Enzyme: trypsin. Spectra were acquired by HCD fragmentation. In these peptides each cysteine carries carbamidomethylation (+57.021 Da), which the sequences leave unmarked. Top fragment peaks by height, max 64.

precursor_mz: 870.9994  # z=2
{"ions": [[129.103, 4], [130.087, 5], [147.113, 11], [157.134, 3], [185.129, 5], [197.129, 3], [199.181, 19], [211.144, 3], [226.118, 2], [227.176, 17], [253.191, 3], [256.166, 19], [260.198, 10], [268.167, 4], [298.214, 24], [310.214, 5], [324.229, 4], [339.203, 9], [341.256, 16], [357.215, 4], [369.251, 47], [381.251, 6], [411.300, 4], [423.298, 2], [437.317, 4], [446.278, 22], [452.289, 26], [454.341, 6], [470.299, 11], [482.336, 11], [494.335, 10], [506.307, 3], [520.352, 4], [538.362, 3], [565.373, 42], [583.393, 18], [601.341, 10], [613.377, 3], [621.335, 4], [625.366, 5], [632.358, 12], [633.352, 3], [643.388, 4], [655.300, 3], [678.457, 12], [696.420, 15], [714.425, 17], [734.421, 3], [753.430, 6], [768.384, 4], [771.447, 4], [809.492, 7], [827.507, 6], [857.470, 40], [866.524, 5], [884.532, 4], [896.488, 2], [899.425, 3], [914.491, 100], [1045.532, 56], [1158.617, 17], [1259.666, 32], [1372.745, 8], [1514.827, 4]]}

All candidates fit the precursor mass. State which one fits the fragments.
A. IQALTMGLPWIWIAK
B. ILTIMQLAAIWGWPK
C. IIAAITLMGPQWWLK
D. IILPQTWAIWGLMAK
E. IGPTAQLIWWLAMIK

The peptide is IIAAITLMGPQWWLK (C). Count of matched b and y ions: 1 for A, 5 for B, 17 for C, 5 for D and 3 for E.

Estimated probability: 99%
Identified fragments:
y1 147.113
y2 260.198
y3 446.278
y4 632.358
y6 857.470
y7 914.491
y8 1045.532
y9 1158.617
y10 1259.666
y11 1372.745
y13 1514.827
b2 227.176
b3 298.214
b4 369.251
b5 482.336
b8 827.507
b9 884.532
y1-H2O 129.103
y1-NH3 130.087
y10-H2O++ 621.335
b6-H2O 565.373
b7-H2O 678.457
b8-H2O 809.492
b9-H2O 866.524
a2 199.181
a4 341.256
a5 454.341
int IA-CO 157.134
int IA 185.129
int PQ 226.118
int IAA 256.166
int AAIT 357.215